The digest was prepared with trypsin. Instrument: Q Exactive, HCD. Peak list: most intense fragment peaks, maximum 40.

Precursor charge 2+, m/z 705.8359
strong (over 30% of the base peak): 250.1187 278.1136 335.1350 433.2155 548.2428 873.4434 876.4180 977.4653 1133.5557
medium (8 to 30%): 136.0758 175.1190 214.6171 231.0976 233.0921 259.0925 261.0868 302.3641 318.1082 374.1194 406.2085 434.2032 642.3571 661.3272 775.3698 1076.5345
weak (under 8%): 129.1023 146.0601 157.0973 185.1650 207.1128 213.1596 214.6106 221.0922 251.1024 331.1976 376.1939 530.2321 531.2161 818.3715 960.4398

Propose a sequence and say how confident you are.
NYGVTTNLN[Deamidated]GSNR, 0.98

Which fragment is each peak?
a2 (250.1187); y9 (977.4653); b2 (278.1136); b3 (335.1350); y4 (433.2155); y11 (1133.5557); y5 (548.2428); y8 (876.4180); Imm-Y (136.0758); y7 (775.3698); y6 (661.3272); y10 (1076.5345); b4 (434.2032); y1 (175.1190); a4 (406.2085); b2-17 (261.0868); b3-17 (318.1082); y5-17 (531.2161); int. GV-28 (129.1023); int. GV (157.0973); int. YG (221.0922); y3 (376.1939); b9-18 (960.4398); y5-18 (530.2321)

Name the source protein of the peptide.
Membrane-associated HD superfamily hydrolase (JBJ86_11815, A0AAN5PI07), residues 83 to 95; the same sequence is also encoded elsewhere (other genes: 4).